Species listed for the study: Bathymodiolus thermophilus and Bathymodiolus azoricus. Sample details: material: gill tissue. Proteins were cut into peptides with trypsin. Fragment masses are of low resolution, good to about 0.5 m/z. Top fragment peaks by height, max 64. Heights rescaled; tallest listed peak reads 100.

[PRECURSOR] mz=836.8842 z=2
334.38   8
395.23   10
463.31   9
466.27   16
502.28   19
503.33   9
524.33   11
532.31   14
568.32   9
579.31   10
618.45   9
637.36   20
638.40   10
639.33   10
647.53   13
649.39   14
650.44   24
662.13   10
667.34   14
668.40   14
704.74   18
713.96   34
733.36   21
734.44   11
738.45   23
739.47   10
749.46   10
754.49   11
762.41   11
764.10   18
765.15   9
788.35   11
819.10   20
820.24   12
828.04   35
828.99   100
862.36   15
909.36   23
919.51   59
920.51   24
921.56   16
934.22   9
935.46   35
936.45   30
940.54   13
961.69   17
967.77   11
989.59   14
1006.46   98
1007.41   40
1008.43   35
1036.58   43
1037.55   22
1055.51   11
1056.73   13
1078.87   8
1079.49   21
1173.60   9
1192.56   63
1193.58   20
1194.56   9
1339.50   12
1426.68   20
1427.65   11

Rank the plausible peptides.
#1 VFSFWSGEDDTNIR (prob. 0.99)

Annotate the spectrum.
503.33 (y4), 618.45 (y5), 733.36 (y6), 862.36 (y7), 919.51 (y8), 1006.46 (y9), 1192.56 (y10), 1339.50 (y11), 1426.68 (y12), 713.96 (y12²⁺), 667.34 (b5), 754.49 (b6), 940.54 (b8), 1055.51 (b9), 463.31 (b4-H2O), 649.39 (b5-H2O), 828.04 (prec-H2O²⁺), 734.44 (y6 13C), 920.51 (y8 13C), 1007.41 (y9 13C), 1193.58 (y10 13C), 1427.65 (y12 13C)

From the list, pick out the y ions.
y4, y5, y6, y7, y8, y9, y10, y11 and y12.

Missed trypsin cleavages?
The peptide contains none.

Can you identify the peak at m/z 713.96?
mz=713.96; ion=y12²⁺; description=the last 12 residues (SFWSGEDDTNIR), charge 2+

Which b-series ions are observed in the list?
b5, b6, b8 and b9.